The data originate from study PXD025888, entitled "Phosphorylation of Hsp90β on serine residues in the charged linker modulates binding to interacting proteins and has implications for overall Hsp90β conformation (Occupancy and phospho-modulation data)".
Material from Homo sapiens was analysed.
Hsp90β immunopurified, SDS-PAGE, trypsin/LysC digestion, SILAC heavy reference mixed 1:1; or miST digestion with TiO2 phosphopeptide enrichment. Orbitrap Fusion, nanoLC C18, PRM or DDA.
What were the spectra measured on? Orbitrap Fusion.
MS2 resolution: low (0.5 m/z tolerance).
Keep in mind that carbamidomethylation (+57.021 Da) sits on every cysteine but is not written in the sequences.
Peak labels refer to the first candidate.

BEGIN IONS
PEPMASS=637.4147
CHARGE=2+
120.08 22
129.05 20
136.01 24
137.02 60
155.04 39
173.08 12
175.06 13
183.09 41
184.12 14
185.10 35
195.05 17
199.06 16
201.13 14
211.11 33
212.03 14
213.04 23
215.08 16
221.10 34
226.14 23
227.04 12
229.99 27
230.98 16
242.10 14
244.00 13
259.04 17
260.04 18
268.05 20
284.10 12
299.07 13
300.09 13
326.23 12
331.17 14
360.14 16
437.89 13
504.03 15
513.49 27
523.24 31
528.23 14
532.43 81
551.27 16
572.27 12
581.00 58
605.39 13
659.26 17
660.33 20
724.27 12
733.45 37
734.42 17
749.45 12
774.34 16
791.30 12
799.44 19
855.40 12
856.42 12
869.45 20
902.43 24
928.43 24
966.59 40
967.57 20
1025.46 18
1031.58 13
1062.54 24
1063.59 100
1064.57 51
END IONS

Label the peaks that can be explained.
y1 +K(+8.01)	155.04
y2 +L	268.05
y5 +PGT	523.24
y7 +PL	733.45
y8 +K(+8.01)	869.45
y9 +P	966.59
y10 +P	1063.59
y10++	532.43
y11++ +P	581.00
b2 +LP	211.11
y1-H2O	137.02
a2	183.09
y9 isotope	967.57
y10 isotope	1064.57

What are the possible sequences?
{"LPPPK(+8.01)PLPGTLK(+8.01)": 0.99}

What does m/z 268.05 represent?
The signal at m/z 268.05 corresponds to y2, namely the last 2 residues (LK), charge 1+.

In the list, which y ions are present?
y1, y2, y5, y7, y8, y9, y10 and y11.